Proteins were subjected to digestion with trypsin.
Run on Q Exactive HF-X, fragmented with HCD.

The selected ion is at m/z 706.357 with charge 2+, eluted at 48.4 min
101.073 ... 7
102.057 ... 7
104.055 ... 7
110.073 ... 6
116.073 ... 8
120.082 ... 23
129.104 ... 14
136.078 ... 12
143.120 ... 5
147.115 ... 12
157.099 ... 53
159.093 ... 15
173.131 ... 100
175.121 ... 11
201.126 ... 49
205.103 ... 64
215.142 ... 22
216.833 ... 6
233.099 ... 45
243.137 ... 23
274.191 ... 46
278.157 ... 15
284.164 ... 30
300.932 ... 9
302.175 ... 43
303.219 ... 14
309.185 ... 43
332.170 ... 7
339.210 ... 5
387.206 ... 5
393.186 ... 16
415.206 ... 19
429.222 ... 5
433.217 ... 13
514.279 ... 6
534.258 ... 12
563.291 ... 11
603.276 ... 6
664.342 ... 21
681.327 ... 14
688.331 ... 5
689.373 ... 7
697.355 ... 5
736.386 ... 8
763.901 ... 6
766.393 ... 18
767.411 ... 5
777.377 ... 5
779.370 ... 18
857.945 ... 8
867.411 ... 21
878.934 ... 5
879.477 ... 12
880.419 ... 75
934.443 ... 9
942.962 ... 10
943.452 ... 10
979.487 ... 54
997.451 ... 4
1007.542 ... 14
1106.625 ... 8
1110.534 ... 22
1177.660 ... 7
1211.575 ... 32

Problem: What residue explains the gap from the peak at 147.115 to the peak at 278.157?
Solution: Gap of 131.042 observed, consistent with residue mass 131.040 for methionine (M).

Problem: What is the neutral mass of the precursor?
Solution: Multiplying (m/z − 1.00728) by 2 gives a neutral mass of 1410.699 Da.

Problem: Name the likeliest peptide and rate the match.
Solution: SITMVTDTGIDMK
Certainty: 99%

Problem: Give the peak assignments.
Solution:
imm(M): 104.055
y_1-18: 129.104
y_1: 147.115
a_2: 173.131
b_2: 201.126
TM-28 internal: 205.103
IT internal: 215.142
TM internal: 233.099
y_2: 278.157
b_3-18: 284.164
b_3: 302.175
TMV internal: 332.170
y_3: 393.186
b_4-18: 415.206
b_4: 433.217
b_5-18: 514.279
y_5: 563.291
y_6: 664.342
y_7: 779.370
y_8: 880.419
y_9: 979.487
y_10: 1110.534
y_11: 1211.575

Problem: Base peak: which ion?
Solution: The signal at m/z 173.131 corresponds to a_2, namely the first 2 residues (SI), charge 1+, minus CO.

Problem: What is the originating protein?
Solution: Nucleoid occlusion protein (noc, A0AAW9K825, Carnobacterium maltaromaticum), residues 266 to 278.

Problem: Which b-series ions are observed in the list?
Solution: b2, b3 and b4.